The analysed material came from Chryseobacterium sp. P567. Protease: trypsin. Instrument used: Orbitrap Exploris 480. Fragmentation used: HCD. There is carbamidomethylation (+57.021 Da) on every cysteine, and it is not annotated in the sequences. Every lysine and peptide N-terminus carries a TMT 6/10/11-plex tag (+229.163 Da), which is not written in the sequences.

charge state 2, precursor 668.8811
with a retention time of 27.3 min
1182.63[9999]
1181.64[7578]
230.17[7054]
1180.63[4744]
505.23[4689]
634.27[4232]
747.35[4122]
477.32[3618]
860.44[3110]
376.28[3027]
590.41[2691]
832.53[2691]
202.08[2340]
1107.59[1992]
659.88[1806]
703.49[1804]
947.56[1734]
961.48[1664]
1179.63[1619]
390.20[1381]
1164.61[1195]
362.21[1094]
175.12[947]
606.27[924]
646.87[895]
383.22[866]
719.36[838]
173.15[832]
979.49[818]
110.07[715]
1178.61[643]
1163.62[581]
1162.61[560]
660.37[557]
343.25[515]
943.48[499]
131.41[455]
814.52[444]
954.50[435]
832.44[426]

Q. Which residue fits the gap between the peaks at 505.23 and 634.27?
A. Spacing 129.04 -> glutamate (E), residue mass 129.04.

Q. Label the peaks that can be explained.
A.
- 376.28: y1
- 477.32: y2
- 590.41: y3
- 703.49: y4
- 832.53: y5
- 947.56: y6
- 390.20: b1
- 505.23: b2
- 634.27: b3
- 747.35: b4
- 860.44: b5
- 961.48: b6
- 814.52: y5-H2O
- 943.48: b6-H2O
- 362.21: a1
- 606.27: a3
- 719.36: a4
- 832.44: a5
- 659.88: precursor-H2O²⁺
- 660.37: precursor-NH3²⁺
- 230.17: cleaved tag

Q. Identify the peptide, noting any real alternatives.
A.
1. CDELLTK, 99%

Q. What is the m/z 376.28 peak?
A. The peak at m/z 376.28 comes from y1, that is, the last residue (K), charge 1+.

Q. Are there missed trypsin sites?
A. None were missed.

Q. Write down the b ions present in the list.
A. b1, b2, b3, b4, b5 and b6.